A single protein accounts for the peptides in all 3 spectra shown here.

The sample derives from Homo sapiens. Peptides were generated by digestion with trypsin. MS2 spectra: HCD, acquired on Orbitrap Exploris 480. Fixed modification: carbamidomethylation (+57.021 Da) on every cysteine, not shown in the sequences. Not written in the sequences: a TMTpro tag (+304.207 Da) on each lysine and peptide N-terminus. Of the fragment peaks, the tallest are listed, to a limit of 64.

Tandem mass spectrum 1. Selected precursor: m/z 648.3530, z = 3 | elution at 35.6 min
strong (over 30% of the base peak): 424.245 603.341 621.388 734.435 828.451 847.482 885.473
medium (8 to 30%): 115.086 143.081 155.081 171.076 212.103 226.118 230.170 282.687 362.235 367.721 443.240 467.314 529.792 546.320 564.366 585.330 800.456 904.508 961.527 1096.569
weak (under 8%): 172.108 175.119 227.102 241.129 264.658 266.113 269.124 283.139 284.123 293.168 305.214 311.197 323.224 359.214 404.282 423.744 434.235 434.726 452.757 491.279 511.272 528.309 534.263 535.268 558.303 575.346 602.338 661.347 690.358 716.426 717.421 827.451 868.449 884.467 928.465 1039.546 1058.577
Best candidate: GPSGPQGPGGP[Oxidation]P[Oxidation]GP[Oxidation]K
Match confidence: strong, 90%
Annotated peaks:
y2	564.366
y2^2	282.687
y3	621.388
y3^2	311.197
y4	734.435
y4^2	367.721
y5	847.482
y5^2	424.245
y6	904.508
y6^2	452.757
y7	961.527
y8	1058.577
y8^2	529.792
y9^2	558.303
b1	362.235
b3	546.320
b4	603.341
b6	828.451
b7	885.473
b9	1039.546
b10	1096.569
y4-H2O	716.426
b3-H2O	528.309
b4-H2O	585.330
b7-NH3	868.449
a4	575.346
a6	800.456
int GP[Oxidation]-CO	143.081
int GP	155.081
int GP[Oxidation]	171.076
int GPG	212.103
int PQ	226.118
int P[Oxidation]P[Oxidation]	227.102
int GPGG	269.124
int GPQ	283.139
int GP[Oxidation]P[Oxidation]	284.123
whole tag	305.214

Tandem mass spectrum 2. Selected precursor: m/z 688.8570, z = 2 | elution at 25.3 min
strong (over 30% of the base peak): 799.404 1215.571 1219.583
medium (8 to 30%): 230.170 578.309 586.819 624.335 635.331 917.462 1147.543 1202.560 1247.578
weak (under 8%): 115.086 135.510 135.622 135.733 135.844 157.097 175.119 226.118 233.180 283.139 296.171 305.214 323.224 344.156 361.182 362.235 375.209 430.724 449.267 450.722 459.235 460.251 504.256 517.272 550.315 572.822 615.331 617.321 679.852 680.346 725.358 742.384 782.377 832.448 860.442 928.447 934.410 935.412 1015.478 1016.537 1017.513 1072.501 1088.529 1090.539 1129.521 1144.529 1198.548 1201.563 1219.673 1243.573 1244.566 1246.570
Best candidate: GSEGPQGVRGE
Match confidence: very strong, 99%
Annotated peaks:
y3	361.182
y4	460.251
y5	517.272
y7	742.384
y8	799.404
y9	928.447
y10	1015.478
b1	362.235
b2	449.267
b3	578.309
b4	635.331
b6	860.442
b7	917.462
b8	1016.537
b9^2	586.819
b10^2	615.331
y3-NH3	344.156
y7-NH3	725.358
y8-NH3	782.377
b4-H2O	617.321
a3	550.315
a6	832.448
precursor-H2O^2	679.852
precursor-NH3^2	680.346
int GPQ	283.139
whole tag	305.214

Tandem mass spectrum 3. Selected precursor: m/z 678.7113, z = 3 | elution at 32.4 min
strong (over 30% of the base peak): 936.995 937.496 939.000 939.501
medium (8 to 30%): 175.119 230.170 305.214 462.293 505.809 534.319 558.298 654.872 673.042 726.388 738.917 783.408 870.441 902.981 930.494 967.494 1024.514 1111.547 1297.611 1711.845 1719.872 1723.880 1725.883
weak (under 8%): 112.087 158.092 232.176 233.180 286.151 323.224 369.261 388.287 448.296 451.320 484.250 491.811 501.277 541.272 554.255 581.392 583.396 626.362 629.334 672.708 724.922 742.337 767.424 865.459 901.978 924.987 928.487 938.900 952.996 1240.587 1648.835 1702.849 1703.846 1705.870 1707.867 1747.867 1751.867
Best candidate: KGESGPSGPAGPTGAR
Match confidence: very strong, 99%
Annotated peaks:
y1	175.119
y5	501.277
y6	558.298
y7	629.334
y8	726.388
y9	783.408
y10	870.441
y11	967.494
y11^2	484.250
y12	1024.514
y13	1111.547
y14	1240.587
y15	1297.611
b1^2	369.261
b3^2	462.293
b4^2	505.809
b5^2	534.319
b7^2	626.362
b8^2	654.872
b10^2	738.917
b11^2	767.424
y1-NH3	158.092
y3-NH3	286.151
y6-NH3	541.272
precursor-H2O^3	672.708
precursor-NH3^3	673.042
imm. R-NH3	112.087
whole tag	305.214

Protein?
Collagen alpha-1(I) chain (COL1A1, P02452).

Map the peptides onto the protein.
GSEGPQGVRGE (362-372), GPSGPQGPGGPPGPK (416-430), KGESGPSGPAGPTGAR (781-796).

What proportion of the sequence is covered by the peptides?
covered=42; length=1464 residues; coverage=3%